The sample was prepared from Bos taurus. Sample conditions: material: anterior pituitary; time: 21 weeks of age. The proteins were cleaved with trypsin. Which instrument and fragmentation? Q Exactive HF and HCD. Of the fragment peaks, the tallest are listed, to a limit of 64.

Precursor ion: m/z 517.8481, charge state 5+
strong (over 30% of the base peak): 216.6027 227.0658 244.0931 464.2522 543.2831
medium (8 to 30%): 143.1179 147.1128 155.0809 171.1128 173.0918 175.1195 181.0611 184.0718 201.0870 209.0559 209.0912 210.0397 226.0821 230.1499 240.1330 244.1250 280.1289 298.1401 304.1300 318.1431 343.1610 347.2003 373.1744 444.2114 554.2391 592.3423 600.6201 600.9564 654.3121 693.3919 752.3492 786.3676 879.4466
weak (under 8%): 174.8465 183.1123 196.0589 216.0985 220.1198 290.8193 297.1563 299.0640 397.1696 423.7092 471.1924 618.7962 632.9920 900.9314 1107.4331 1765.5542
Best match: DQVAEKDPAQHKDDEGETKPGYK - 90%
Modified residues: none | Formula: C109H169N31O42 | Calculated monoisotopic mass: 2584.2041 Da | Mass error: -0.0 ppm | Bond coverage: 9 of 22 | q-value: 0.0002 | From protein: Shootin-1 (SHTN1, A0A3Q1MCX8) | Order not shown by the fragments: D1-Q2, A4-D7, P8-Q10, H11-E15, G16-E17, P20-Y22
Fragment ions:
- b2, 244.0931
- y4, 464.2522
- b2-17, 227.0658
- int(AEKD), 444.2114
- y6, 693.3919
- b2-18, 226.0821
- y1, 147.1128
- y16^3 iso1, 600.9564
- b3, 343.1610
- int(VA-28), 143.1179
- int(PG), 155.0809
- y5, 592.3423
- int(VA), 171.1128
- int(EKD), 373.1744
- b6-17, 654.3121
- int(AE), 201.0870
- int(PGY), 318.1431
- y16^3, 600.6201
- y13^2, 752.3492
- b7, 786.3676
- y8, 879.4466
- y6^2, 347.2003
- int(AE-28), 173.0918
- int(TK), 230.1499
- int(PAQ), 297.1563
- b4-17, 397.1696
- a2, 216.0985